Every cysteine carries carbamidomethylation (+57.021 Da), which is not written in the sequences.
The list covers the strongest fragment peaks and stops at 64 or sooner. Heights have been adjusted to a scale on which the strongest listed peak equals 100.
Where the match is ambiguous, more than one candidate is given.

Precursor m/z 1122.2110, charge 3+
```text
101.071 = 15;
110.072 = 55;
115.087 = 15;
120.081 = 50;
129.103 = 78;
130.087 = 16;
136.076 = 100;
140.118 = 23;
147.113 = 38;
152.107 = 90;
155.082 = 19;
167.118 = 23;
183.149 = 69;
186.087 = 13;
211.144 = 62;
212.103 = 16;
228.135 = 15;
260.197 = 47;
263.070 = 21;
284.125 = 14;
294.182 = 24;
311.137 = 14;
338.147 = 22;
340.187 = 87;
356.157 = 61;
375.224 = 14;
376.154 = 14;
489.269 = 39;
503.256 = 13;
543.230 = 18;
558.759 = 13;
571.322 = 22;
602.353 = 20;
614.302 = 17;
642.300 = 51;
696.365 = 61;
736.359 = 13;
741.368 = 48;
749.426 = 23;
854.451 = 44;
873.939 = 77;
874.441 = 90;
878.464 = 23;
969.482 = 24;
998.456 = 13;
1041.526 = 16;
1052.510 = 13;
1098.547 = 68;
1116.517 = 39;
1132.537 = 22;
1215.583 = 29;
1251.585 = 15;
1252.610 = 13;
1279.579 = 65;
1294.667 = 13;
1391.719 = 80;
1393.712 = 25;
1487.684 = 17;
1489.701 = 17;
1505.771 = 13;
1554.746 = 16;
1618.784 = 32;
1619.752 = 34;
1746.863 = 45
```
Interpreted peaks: Q immonium at 101.07; H immonium at 110.07; F immonium at 120.08; y1-H2O at 129.10; y1-NH3 at 130.09; Y immonium at 136.08; y1 at 147.11; int. PG at 155.08; int. PL-CO at 183.15; b2 at 186.09; int. PL at 211.14; int. NP at 212.10; int. IN at 228.14; y2 at 260.20; int. DM(+15.99) at 263.07; int. EPG at 284.13; int. PK(+68.03) at 294.18; int. PLE at 340.19; int. PGSN at 356.16; y3 at 375.22; int. IDM(+15.99) at 376.15; y4 at 489.27; b5 at 543.23; b10²⁺ at 558.76; y5 at 602.35; a6 at 614.30; b6 at 642.30; y11²⁺ at 696.37; b13-H2O²⁺ at 736.36; b7 at 741.37; y6 at 749.43; b8 at 854.45; y15²⁺ at 873.94; y15²⁺ isotope at 874.44; y7 at 878.46; b9 at 969.48; y8 at 1041.53; b10-CH4SO at 1052.51; y9 at 1098.55; b10 at 1116.52; b11-CH4SO at 1215.58; a11 at 1251.59; b11 at 1279.58; y10 at 1294.67; y11 at 1391.72; b13 at 1489.70; y12 at 1505.77; y15 at 1746.86
Best hit: GQYGHVVIDM(+15.99)YPLEPGSNPK(+68.03)GYEFINDIK (99%)
PTMs: oxidation on M10 and crotonylation on K20
Chemical formula: C154H226N36O47S
Monoisotopic mass: 3363.6122 Da
Precursor mass error: -0.3 ppm
Bond coverage: 22 of 28
Protein match: Elongation factor G (fusA, P0A6N0)
Residues: 513-541
Order not fixed by the main ion series: G1-Q2, Y3-H5, P12-L13, P15-S17

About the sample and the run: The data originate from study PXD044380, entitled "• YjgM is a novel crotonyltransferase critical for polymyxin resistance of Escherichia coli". In terms of species, the sample is from Escherichia coli. Experimental condition: material: whole-cell protein; genotype: wild type; extract: crotonyl-lysine peptide enrichment. Protease: trypsin. Acquisition: HCD on Q Exactive.